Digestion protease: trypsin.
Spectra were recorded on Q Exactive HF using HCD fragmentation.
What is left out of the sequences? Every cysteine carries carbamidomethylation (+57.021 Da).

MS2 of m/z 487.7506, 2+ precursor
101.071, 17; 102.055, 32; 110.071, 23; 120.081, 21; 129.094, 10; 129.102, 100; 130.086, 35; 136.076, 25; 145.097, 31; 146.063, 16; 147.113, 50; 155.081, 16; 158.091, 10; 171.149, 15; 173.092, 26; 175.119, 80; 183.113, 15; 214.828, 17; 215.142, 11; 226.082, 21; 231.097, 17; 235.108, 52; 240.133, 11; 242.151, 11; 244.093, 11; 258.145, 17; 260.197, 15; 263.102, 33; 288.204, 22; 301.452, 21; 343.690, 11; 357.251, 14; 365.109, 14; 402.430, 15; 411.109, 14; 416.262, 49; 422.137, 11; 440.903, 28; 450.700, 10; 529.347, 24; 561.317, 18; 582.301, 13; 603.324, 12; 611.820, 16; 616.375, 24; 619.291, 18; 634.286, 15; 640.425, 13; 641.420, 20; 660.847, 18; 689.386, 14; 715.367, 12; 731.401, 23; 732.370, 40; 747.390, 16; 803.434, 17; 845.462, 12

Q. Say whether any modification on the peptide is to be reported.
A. No, none.

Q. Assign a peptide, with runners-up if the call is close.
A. ENDSIQIR
Certainty: 0.99

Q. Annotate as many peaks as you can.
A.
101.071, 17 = imm. Q; 102.055, 32 = a1; 110.071, 23 = ?; 120.081, 21 = ?; 129.094, 10 = ?; 129.102, 100 = ?; 130.086, 35 = ?; 136.076, 25 = ?; 145.097, 31 = ?; 146.063, 16 = ?; 147.113, 50 = ?; 155.081, 16 = ?; 158.091, 10 = y1-NH3; 171.149, 15 = ?; 173.092, 26 = ?; 175.119, 80 = y1; 183.113, 15 = ?; 214.828, 17 = ?; 215.142, 11 = ?; 226.082, 21 = b2-H2O; 231.097, 17 = ?; 235.108, 52 = ?; 240.133, 11 = ?; 242.151, 11 = ?; 244.093, 11 = b2; 258.145, 17 = ?; 260.197, 15 = ?; 263.102, 33 = ?; 288.204, 22 = y2; 301.452, 21 = ?; 343.690, 11 = ?; 357.251, 14 = ?; 365.109, 14 = ?; 402.430, 15 = ?; 411.109, 14 = ?; 416.262, 49 = y3; 422.137, 11 = ?; 440.903, 28 = ?; 450.700, 10 = ?; 529.347, 24 = y4; 561.317, 18 = ?; 582.301, 13 = ?; 603.324, 12 = ?; 611.820, 16 = ?; 616.375, 24 = y5; 619.291, 18 = ?; 634.286, 15 = ?; 640.425, 13 = ?; 641.420, 20 = ?; 660.847, 18 = ?; 689.386, 14 = ?; 715.367, 12 = ?; 731.401, 23 = y6; 732.370, 40 = ?; 747.390, 16 = ?; 803.434, 17 = ?; 845.462, 12 = ?

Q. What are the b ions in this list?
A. b2.

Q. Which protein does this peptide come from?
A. Rho-associated protein kinase 2 (ROCK2, M3TYT0), residues 430 to 437; the same sequence is also encoded elsewhere (other genes: 5).